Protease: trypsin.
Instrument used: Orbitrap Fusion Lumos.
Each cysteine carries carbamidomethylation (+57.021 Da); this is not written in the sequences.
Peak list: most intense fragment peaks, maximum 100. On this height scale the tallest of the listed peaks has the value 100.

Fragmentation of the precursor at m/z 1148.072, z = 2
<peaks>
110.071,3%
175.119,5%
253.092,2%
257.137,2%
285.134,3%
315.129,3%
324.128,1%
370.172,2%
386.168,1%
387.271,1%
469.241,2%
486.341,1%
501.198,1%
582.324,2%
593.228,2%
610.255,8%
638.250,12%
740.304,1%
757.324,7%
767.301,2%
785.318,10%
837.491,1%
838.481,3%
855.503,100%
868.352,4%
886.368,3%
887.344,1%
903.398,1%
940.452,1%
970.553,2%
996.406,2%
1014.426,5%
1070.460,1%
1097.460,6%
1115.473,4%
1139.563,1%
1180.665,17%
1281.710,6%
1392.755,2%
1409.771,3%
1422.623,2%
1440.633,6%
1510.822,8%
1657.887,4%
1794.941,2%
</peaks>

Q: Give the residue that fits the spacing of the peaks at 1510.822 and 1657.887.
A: The observed gap, 147.065, agrees with the residue mass of phenylalanine (F), 147.068.

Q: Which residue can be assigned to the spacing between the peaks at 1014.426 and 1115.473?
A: A gap of 101.047 fits threonine (T), residue mass 101.048.

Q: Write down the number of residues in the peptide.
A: A total of 21 residues.

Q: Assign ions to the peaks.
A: 175.119 -> y1, 387.271 -> y3, 486.341 -> y4, 855.503 -> y8, 1180.665 -> y11, 1281.710 -> y12, 1409.771 -> y13, 1510.822 -> y14, 1657.887 -> y15, 1794.941 -> y16, 315.129 -> b3, 386.168 -> b4, 501.198 -> b5, 638.250 -> b6, 785.318 -> b7, 886.368 -> b8, 1014.426 -> b9, 1115.473 -> b10, 1440.633 -> b13, 837.491 -> y8-H2O, 838.481 -> y8-NH3, 582.324 -> y11-NH3++, 1392.755 -> y13-NH3, 868.352 -> b8-H2O, 996.406 -> b9-H2O, 1097.460 -> b10-H2O, 1422.623 -> b13-H2O, 610.255 -> a6, 757.324 -> a7, 1139.563 -> p-NH3++, 253.092 -> internal-DH, 257.137 -> internal-HF-CO, 285.134 -> internal-HF, 324.128 -> internal-ADH, 370.172 -> internal-PGSQ, 469.241 -> internal-PGSQV, 110.071 -> imm(H)

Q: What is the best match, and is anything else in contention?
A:
#1 GEQADHFTQTPLDPGSQVLVR - 99%